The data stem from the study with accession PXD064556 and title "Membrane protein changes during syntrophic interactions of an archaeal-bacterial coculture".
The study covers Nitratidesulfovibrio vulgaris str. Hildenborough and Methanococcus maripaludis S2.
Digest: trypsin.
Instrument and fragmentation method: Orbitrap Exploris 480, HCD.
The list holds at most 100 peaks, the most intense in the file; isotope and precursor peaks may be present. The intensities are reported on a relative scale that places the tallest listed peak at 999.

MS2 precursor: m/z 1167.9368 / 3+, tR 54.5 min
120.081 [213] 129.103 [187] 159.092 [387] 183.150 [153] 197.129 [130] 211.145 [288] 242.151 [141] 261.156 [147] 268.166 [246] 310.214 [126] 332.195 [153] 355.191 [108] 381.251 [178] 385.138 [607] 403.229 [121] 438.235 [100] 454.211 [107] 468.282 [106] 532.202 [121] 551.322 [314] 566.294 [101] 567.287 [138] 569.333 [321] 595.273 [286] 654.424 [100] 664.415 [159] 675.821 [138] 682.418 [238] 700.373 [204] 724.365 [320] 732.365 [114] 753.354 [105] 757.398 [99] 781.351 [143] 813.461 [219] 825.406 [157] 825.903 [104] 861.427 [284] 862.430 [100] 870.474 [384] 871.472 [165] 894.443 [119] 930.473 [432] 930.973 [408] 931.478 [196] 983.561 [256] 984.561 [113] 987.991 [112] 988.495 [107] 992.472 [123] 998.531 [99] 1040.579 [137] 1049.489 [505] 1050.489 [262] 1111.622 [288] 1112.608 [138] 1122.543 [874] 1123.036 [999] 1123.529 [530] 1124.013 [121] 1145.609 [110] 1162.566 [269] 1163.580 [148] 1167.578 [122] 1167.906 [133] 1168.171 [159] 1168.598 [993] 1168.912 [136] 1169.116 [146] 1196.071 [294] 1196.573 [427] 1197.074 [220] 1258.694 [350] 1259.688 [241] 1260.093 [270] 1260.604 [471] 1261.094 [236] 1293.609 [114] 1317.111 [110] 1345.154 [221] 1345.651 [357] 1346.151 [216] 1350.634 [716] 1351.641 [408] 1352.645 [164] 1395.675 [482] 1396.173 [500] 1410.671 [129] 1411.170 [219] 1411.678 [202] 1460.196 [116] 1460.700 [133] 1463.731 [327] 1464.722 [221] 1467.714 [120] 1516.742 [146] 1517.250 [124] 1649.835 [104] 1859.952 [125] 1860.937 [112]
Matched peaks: 261.156: y2, 332.195: y3, 403.229: y4, 566.294: y5, 724.365: y7, 861.427: y8, 992.472: y9, 1049.489: y10, 1162.566: y11, 1293.609: y12, 1350.634: y13, 675.821: y13(2+), 1463.731: y14, 732.365: y14(2+), 825.406: y15(2+), 1859.952: y17, 930.473: y17(2+), 987.991: y18(2+), 1122.543: y21(2+), 1196.071: y22(2+), 1260.093: y24(2+), 1345.154: y26(2+), 1410.671: y27(2+), 211.145: b2, 310.214: b3, 381.251: b4, 468.282: b5, 569.333: b6, 682.418: b7, 813.461: b8, 870.474: b9, 983.561: b10, 1040.579: b11, 1111.622: b12, 1258.694: b13, 129.103: y1-H2O, 551.322: b6-H2O, 664.415: b7-H2O, 183.150: a2, 654.424: a7, 197.129: internal PV, 242.151: internal LGA, 268.166: internal PVA, 385.138: internal PGDD, 595.273: internal PGDDPL, 120.081: immonium F, 159.092: immonium W, 825.903: y15(2+) isotope, 862.430: y8 isotope, 871.472: b9 isotope, 930.973: y17(2+) isotope, 931.478: y17(2+) 2nd isotope, 984.561: b10 isotope, 988.495: y18(2+) isotope, 1050.489: y10 isotope, 1123.036: y21(2+) isotope, 1123.529: y21(2+) 2nd isotope, 1196.573: y22(2+) isotope, 1197.074: y22(2+) 2nd isotope, 1259.688: b13 isotope, 1260.604: y24(2+) isotope, 1345.651: y26(2+) isotope, 1346.151: y26(2+) 2nd isotope, 1351.641: y13 isotope, 1352.645: y13 2nd isotope, 1411.170: y27(2+) isotope, 1411.678: y27(2+) 2nd isotope
Candidates, best first:
1) IPVASTLMGLGAFPGDDPLWLGMLGMHGTYAANK (0.90)
Calculated mass: 3500.7295 Da; Bonds covered: 27 of 33; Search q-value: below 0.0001; Taxon: Nitratidesulfovibrio vulgaris; Residues whose order the peaks leave open: I1-P2, P14-D16, P18-L19, G28-T29, N33-K34